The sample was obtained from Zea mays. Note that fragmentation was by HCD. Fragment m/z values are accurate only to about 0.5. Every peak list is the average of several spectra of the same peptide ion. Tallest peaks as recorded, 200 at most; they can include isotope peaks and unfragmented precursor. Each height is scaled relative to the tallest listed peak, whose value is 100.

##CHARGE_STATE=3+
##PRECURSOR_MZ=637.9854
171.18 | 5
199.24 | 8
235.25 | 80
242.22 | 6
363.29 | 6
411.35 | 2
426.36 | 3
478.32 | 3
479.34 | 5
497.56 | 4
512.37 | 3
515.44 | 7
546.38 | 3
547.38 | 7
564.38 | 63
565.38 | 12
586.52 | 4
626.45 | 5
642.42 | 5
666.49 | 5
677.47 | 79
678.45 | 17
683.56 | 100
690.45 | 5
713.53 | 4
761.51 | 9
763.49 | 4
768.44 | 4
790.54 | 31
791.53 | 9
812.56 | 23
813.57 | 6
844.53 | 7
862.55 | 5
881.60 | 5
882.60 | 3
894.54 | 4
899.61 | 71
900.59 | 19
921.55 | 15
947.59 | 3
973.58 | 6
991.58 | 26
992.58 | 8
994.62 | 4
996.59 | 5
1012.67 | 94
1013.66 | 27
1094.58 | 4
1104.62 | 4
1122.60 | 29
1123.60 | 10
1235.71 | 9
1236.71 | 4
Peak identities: y3 (363.29), y5 (564.38), y6 (677.47), y7 (790.54), y8 (921.55), b7 (690.45), b8 (761.51), b9 (862.55), b10 (991.58), b11 (1122.60), b12 (1235.71), y5-H2O (546.38), y5-NH3 (547.38), b9-H2O (844.53), b10-H2O (973.58), b11-H2O (1104.62), y5 M+1 (565.38), y6 M+1 (678.45), y7 M+1 (791.53), b10 M+1 (992.58), b11 M+1 (1123.60), b12 M+1 (1236.71)
Rank 1: VEHPGIGATEMILSNGMR
Reliability: very likely, 90%
Other contenders: none in contention
Mods: none | Chemical formula: C80H134N24O26S2 | Order not shown by the fragments: V1-G7, S14-N15, G16-R18